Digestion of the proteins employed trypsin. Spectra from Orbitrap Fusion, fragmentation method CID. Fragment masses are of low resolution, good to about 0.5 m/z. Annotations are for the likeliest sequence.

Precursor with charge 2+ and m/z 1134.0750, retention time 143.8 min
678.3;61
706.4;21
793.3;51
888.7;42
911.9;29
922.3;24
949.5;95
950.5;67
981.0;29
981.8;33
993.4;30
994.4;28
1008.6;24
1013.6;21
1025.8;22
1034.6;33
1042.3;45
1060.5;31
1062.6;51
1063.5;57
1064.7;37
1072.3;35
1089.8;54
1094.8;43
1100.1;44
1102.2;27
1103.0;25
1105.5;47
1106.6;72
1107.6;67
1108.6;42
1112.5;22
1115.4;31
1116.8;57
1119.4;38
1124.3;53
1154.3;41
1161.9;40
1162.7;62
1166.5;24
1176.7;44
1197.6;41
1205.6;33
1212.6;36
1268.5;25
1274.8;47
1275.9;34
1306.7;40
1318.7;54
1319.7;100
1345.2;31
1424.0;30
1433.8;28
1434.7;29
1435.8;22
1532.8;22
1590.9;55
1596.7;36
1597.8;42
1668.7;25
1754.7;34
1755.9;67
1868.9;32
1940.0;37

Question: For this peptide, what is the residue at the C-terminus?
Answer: The residue is arginine (R).

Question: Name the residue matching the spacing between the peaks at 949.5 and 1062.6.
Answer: The step is 113.1; leucine or isoleucine (L/I) has residue mass 113.1 and matches it.

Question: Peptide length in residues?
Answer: Peptide length = 18 residues.

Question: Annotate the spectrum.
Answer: {"y5": 678.3, "y6": 793.3, "y7": 922.3, "y8": 993.4, "y9": 1106.6, "y10": 1205.6, "y11": 1318.7, "y12": 1433.8, "y13": 1596.7, "y15": 1754.7, "b7": 949.5, "b8": 1062.6, "b10": 1274.8, "a8": 1034.6, "b7 iso1": 950.5, "b10 iso1": 1275.9, "y12 iso1": 1434.7, "y13 iso1": 1597.8}

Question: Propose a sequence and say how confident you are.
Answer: (tmt)-VALSAYDLVLAEDEEMNR, probability 0.99

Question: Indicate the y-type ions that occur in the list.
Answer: y5, y6, y7, y8, y9, y10, y11, y12, y13 and y15.